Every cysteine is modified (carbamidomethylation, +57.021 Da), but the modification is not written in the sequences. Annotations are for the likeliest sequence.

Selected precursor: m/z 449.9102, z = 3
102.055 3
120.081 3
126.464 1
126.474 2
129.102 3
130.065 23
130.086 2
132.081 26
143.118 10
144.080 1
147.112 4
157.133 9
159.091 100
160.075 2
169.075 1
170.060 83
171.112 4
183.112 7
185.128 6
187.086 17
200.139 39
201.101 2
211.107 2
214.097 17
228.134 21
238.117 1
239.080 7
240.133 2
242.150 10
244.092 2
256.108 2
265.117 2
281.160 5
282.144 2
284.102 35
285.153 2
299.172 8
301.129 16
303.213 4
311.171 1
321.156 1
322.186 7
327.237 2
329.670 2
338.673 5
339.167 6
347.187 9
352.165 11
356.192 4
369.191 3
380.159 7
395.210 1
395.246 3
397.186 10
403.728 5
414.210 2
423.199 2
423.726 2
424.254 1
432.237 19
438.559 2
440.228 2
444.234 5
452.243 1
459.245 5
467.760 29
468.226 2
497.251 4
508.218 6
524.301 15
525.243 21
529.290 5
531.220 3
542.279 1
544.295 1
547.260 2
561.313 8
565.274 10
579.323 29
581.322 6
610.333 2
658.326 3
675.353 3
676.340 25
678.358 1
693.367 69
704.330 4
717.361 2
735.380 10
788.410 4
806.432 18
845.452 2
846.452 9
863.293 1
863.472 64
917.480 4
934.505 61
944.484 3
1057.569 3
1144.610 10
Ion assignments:
147.112,y1 +K
303.213,y2 +R
579.323,y4 +EF
693.367,y5 +N
347.187,y5 2+
403.728,y6 2+ +L
863.472,y7 +G
432.237,y7 2+
934.505,y8 +A
467.760,y8 2+
524.301,y9 2+ +L
581.322,y10 2+ +N
301.129,b2 +WN
414.210,b3 +L
129.102,y1-H2O
130.086,y1-NH3
561.313,y4-H2O
281.160,y4-H2O 2+
675.353,y5-H2O
676.340,y5-NH3
338.673,y5-NH3 2+
395.210,y6-NH3 2+
845.452,y7-H2O
846.452,y7-NH3
423.726,y7-NH3 2+
917.480,y8-NH3
459.245,y8-NH3 2+
1144.610,y10-NH3
284.102,b2-NH3
397.186,b3-NH3
468.226,b4-NH3
525.243,b5-NH3
444.234,p-NH3 3+
143.118,int(GL-CO)
157.133,int(LA-CO)
171.112,int(GL)
185.128,int(LA)
200.139,int(NL-CO)
228.134,int(NL)
242.150,int(LAG)
244.092,int(NE)
285.153,int(GLN)
299.172,int(NLA)
356.192,int(NLAG)
547.260,int(NEFR)
102.055,immonium E
120.081,immonium F
159.091,immonium W
Assignment: WNLAGLNEFRK (confident)
Modifications: none
Precursor error: -0.6 ppm
Measured neutral mass: 1346.709 Da

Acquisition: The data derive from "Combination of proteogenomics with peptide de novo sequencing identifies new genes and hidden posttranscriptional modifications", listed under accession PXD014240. Derived from Sordaria macrospora. Recorded for this sample: strain: R19027 (wild type); genotype: wild type; genome: PRJNA391581; material: mycelium; time: 7 days; medium: BMM liquid medium; method: trypsin digestion, pH 8. Peptides were generated by digestion with trypsin.